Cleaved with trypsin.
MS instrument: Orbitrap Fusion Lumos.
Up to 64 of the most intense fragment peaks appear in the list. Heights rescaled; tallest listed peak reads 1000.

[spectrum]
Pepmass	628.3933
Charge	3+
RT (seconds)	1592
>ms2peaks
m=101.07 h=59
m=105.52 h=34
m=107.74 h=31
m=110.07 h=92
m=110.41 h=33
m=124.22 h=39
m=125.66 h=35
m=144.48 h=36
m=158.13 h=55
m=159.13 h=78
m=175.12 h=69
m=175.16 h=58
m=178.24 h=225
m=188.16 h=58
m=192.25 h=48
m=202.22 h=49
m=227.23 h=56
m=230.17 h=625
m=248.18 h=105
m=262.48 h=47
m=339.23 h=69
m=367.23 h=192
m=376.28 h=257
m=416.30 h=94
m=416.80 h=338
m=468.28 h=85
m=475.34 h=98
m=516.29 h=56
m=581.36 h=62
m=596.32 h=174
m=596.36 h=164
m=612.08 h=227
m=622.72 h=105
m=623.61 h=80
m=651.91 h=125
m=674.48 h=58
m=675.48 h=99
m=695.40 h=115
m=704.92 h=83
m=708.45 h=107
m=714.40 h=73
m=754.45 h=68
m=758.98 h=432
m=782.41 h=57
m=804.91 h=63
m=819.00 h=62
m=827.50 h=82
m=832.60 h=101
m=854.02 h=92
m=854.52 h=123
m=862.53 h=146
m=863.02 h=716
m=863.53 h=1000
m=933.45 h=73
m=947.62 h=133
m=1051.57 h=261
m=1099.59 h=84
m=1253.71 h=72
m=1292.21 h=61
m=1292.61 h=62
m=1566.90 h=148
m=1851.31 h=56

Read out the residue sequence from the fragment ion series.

Neutral precursor mass: 1882.158 Da, from m/z 628.3933 at charge 3+.

y ladder from the C-terminus, baseline water + proton = 19.018:
y1 376.28: +357.26 = K(+229.16)
y2 475.34: +99.06 = V
y3 832.60: +357.26 = K(+229.16)
y4 947.62: +115.02 = D
Remainder from the last y ion to MH+: 935.55 = a gap, left open

b ions: N-terminus first, starting mass one proton (1.007):
b1 367.23: +366.22 = H with the terminal +229.16
b2 468.28: +101.05 = T
b3 581.36: +113.08 = L/I
b4 695.40: +114.04 = N
b? 1051.57: +356.17 = a gap, left open
End of the b ladder to MH+ - H2O: 813.58 = a gap, left open

Between the cleavages of b 695.40 and y 947.62, by the precursor mass: 241.15 = a gap that fits L/I + Q (order open)

From these steps alone: [+229.1629]-HTLN<241.15>DK[+229.1629]VK[+229.1629]. Mass does not tell L from I, so L stands for either.

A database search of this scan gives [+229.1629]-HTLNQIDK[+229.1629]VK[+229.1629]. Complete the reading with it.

241.15 = QI (calculated 241.143)
Total: 1882.161 Da calculated, 1882.158 Da from the precursor.

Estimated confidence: 99%
Assignments: 376.28 [y1] | 475.34 [y2] | 832.60 [y3] | 416.80 [y3++] | 947.62 [y4] | 651.91 [y7++] | 708.45 [y8++] | 758.98 [y9++] | 367.23 [b1] | 468.28 [b2] | 581.36 [b3] | 695.40 [b4] | 1051.57 [b7] | 704.92 [b8++] | 754.45 [b9++] | 339.23 [a1] | 622.72 [prec-NH3+++] | 101.07 [immonium Q] | 110.07 [immonium H] | 230.17 [cleaved tag]